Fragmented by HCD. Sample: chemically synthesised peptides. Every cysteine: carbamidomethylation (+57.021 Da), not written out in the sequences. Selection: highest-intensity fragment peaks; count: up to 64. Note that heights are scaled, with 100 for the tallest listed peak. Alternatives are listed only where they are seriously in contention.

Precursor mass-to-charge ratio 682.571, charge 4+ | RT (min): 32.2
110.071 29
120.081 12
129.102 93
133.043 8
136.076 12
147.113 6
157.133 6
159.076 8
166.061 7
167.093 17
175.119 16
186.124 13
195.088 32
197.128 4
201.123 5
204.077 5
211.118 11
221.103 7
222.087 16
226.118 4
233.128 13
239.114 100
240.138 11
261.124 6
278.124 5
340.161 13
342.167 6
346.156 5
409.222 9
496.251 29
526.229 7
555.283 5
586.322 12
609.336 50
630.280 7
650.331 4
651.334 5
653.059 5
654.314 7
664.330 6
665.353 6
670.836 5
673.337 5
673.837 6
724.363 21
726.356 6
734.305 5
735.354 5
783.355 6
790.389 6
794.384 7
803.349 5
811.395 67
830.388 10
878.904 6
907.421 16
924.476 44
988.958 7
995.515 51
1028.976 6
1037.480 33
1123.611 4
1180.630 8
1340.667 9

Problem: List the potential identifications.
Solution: THTGEKPYGCQQCGKALSDLSSFR (99%)

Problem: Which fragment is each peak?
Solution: 110.071 H immonium; 120.081 F immonium; 133.043 C(cam) immonium; 136.076 Y immonium; 159.076 TG internal; 175.119 y1; 186.124 GK internal; 201.123 LS internal; 211.118 a2; 221.103 b2-H2O; 233.128 PY-CO internal; 239.114 b2; 261.124 PY internal; 340.161 b3; 346.156 CGK internal; 409.222 y3; 496.251 y4; 526.229 b5; 609.336 y5; 630.280 b11²⁺; 654.314 b6; 670.836 y12²⁺; 724.363 y6; 726.356 y13-NH3²⁺; 811.395 y7; 830.388 y22³⁺; 878.904 y15²⁺; 907.421 y16²⁺; 924.476 y8; 988.958 y17²⁺; 995.515 y9; 1037.480 y18²⁺; 1123.611 y10; 1180.630 y11; 1340.667 y12

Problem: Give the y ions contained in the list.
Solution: y1, y3, y4, y5, y6, y7, y8, y9, y10, y11, y12, y15, y16, y17, y18 and y22.

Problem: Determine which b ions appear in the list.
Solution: b2, b3, b5, b6 and b11.